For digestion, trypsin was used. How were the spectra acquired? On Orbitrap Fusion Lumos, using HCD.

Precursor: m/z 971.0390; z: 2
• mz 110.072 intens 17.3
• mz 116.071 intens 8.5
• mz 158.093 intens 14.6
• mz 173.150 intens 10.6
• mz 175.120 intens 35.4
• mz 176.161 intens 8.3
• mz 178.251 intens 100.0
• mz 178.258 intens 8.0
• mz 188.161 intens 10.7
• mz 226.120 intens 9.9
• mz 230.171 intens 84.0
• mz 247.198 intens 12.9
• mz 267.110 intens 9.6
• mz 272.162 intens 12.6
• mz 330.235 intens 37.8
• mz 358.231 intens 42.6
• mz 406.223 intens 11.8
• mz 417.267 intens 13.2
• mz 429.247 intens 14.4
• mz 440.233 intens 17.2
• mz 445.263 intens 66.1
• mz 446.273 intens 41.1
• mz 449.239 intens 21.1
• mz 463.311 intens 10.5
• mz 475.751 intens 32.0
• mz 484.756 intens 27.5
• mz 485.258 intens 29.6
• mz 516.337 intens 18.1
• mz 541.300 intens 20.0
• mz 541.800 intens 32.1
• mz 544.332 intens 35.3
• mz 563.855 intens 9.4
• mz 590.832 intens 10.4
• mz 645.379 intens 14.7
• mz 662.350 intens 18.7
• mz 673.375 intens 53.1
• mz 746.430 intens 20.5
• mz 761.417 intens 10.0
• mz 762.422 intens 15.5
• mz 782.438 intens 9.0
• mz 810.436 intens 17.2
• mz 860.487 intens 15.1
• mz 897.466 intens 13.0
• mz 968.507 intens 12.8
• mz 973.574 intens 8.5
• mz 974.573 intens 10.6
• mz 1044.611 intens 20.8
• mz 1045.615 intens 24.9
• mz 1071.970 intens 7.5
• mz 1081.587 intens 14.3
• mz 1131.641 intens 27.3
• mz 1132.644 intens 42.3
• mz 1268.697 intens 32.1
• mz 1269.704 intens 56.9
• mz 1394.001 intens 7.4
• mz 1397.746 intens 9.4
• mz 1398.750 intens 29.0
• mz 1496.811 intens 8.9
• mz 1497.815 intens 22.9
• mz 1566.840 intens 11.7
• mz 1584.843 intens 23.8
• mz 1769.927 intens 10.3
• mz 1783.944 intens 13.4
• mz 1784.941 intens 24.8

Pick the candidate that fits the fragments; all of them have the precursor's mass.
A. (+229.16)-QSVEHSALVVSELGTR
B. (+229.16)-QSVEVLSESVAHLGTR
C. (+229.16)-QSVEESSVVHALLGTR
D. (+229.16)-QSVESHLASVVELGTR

Candidate A. b and y ions matched to peaks: 21 for A, 10 for B, 9 for C and 14 for D.

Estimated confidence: 99%
Peak annotations:
- 230.171: intact tag
- 445.263: b2
- 673.375: b4
- 358.231: b1
- 446.273: y4
- 330.235: a1
- 175.120: y1
- 544.332: b3
- 1268.697: y12
- 1131.641: y11
- 1045.615: y10 13C
- 1044.611: y10
- 541.300: b8++
- 662.350: y6
- 516.337: a3
- 110.072: immonium H
- 810.436: b5
- 860.487: y8
- 645.379: a4
- 158.093: y1-NH3
- 429.247: y4-NH3
- 1081.587: b8
- 417.267: a2
- 897.466: b6
- 968.507: b7
- 272.162: SAL internal
- 590.832: b9++
- 761.417: y7
- 267.110: EH internal
- 1397.746: y13
- 782.438: a5
- 1496.811: y14
- 973.574: y9